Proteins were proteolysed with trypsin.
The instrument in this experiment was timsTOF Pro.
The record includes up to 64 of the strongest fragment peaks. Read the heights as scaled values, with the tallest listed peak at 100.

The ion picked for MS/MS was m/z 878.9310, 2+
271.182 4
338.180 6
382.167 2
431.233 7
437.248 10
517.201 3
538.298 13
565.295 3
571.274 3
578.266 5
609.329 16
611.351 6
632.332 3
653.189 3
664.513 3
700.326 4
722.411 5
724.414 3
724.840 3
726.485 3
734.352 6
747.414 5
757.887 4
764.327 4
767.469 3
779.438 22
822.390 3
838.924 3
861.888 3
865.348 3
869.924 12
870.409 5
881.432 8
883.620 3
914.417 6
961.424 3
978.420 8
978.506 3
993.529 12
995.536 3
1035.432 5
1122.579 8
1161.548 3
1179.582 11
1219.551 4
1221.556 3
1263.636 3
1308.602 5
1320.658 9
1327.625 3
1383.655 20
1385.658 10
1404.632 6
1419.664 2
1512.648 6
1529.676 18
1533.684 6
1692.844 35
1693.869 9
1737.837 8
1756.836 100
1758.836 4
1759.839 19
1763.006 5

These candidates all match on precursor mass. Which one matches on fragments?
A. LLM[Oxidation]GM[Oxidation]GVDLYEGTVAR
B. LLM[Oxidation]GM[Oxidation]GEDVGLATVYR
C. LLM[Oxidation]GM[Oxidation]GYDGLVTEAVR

B fits best.

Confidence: 0.99
Peak identities: 779.438 [y7] | 1383.655 [y13] | 609.329 [y5] | 538.298 [y4] | 993.529 [y9] | 869.924 [parent-H2O++] | 1179.582 [y11] | 437.248 [y3] | 978.420 [b9] | 1122.579 [y10] | 431.233 [b4] | 338.180 [y2] | 914.417 [b9-CH4SO] | 1512.648 [y14-H2O] | 578.266 [b5] | 870.409 [parent-NH3++] | 722.411 [y6] | 1308.602 [y12-H2O] | 1035.432 [b10] | 1219.551 [b12] | 700.326 [b7-CH4SO] | 764.327 [b7] | 822.390 [y15++] | 1419.664 [b14]